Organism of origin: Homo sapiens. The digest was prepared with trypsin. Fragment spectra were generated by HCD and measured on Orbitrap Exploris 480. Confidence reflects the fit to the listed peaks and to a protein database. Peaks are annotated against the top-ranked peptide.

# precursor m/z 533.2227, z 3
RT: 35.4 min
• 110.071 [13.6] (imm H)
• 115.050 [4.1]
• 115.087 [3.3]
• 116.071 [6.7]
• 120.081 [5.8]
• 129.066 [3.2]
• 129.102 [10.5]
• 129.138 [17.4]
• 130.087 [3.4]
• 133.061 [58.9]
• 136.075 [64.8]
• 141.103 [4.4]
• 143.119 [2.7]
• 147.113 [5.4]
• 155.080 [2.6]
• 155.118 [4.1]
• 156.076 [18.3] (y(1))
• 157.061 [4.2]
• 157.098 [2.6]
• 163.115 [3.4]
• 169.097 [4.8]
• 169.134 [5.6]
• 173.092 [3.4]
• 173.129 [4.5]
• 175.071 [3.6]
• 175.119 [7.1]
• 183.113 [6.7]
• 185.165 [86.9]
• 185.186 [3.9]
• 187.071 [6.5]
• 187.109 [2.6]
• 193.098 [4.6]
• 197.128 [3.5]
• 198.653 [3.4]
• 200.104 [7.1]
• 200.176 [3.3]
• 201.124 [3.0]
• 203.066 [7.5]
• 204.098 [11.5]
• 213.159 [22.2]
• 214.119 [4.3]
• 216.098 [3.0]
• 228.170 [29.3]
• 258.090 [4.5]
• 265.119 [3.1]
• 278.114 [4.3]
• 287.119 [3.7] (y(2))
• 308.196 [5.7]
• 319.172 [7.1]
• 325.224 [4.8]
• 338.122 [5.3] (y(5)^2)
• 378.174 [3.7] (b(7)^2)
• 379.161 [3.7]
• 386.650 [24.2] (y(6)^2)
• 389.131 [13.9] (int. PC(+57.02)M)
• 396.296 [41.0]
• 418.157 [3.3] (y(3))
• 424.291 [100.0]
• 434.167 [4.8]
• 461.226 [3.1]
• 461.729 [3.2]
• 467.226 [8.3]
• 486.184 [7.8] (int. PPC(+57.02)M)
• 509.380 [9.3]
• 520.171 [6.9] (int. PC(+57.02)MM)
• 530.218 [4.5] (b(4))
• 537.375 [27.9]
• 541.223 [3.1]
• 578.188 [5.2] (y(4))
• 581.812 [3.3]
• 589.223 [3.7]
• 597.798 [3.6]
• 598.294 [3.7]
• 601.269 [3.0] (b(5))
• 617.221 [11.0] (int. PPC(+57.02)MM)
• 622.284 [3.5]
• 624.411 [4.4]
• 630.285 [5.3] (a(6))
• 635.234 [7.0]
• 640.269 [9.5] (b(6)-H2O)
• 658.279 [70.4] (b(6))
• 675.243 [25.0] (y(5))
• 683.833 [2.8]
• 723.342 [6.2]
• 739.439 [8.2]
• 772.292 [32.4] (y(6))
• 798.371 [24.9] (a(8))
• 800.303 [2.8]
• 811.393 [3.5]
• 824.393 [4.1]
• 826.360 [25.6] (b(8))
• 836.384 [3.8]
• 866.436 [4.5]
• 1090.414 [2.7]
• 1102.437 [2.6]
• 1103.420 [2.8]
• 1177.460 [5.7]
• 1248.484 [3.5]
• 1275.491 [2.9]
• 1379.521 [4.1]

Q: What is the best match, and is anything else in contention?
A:
1) ERDEAGPAPPC(+57.02)MMH [very high, 99%]

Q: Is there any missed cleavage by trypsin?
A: 1, C-terminal to R2.

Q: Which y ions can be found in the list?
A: y1, y2, y3, y4, y5 and y6.